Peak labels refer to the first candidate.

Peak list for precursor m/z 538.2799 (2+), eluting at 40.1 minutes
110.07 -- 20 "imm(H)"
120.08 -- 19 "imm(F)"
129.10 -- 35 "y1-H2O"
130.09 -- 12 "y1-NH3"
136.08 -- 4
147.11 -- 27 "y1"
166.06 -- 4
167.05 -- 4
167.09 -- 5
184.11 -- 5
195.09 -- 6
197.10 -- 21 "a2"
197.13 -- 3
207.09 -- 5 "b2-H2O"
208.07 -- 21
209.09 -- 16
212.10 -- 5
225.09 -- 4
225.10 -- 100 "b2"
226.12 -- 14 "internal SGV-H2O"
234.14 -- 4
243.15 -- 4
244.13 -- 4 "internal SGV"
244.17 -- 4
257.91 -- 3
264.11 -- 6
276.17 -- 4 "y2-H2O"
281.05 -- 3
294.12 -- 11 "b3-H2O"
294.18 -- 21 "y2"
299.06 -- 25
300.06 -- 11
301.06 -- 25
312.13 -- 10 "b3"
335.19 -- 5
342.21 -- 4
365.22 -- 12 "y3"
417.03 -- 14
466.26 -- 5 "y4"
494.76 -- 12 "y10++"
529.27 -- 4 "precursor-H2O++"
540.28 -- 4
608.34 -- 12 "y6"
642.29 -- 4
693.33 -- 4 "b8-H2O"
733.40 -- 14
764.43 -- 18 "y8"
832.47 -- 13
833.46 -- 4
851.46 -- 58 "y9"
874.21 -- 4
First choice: SHSGVAATAFK 99%
Modifications: none | Chemical formula: C47H74N14O15 | Calculated monoisotopic mass: 1074.5458 Da | Error: -0.5 ppm | Stretches of unproven order: G4-V5

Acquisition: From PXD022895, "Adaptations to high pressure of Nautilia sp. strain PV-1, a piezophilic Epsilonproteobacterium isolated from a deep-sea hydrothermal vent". Sample: Nautilia sp. PV-1. Conditions of this sample: strain: PV-1; material: cells; genome: NZ_CP026530. The protein sample was treated with trypsin for digestion. MS instrument: Q Exactive HF.